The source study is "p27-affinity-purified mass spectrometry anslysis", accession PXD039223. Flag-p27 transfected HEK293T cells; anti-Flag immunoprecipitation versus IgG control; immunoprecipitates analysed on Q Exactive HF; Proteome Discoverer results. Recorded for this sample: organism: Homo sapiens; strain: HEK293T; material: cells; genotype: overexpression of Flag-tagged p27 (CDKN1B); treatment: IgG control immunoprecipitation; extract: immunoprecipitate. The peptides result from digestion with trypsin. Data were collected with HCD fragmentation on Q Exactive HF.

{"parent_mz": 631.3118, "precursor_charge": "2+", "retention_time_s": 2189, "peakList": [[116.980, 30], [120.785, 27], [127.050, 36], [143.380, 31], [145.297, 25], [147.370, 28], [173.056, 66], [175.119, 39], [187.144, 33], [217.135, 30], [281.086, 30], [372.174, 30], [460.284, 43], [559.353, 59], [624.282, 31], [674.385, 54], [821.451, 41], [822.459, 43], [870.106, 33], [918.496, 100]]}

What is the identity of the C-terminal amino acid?
The residue is arginine (R).

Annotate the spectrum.
175.12 y1, 460.28 y4, 559.35 y5, 674.39 y6, 821.45 y7, 918.50 y8, 173.06 b2, 822.46 y7+i

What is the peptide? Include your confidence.
DGGNPFDVTLAR (99%)

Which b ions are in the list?
b2.

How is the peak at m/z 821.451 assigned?
For m/z 821.451, the assignment is y7: the last 7 residues (FDVTLAR), charge 1+.

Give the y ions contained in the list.
y1, y4, y5, y6, y7 and y8.